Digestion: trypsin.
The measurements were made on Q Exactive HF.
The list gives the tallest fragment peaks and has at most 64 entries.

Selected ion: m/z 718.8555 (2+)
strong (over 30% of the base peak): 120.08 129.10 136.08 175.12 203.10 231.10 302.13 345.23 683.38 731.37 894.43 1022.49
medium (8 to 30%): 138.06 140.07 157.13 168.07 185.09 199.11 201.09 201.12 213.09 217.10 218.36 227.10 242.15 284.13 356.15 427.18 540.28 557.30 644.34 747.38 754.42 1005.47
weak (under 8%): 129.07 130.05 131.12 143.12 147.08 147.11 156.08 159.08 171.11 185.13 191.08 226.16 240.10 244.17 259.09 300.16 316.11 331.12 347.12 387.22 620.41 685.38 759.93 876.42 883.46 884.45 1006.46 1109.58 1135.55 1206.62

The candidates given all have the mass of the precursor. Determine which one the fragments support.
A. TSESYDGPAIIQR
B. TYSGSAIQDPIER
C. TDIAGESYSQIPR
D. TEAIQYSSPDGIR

TEAIQYSSPDGIR, labeled D.

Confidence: 99%
Ions assigned:
mz,ion
136.08,imm. Y
143.12,internal GI-CO
157.13,internal AI-CO
171.11,internal GI
175.12,y1
185.09,internal SP
185.13,internal AI
201.09,internal EA
203.10,a2
213.09,b2-H2O
231.10,b2
242.15,internal IQ
284.13,b3-H2O
302.13,b3
345.23,y3
540.28,y5-NH3
557.30,y5
644.34,y6
731.37,y7
876.42,y8-H2O
894.43,y8
1005.47,y9-NH3
1022.49,y9
1206.62,y11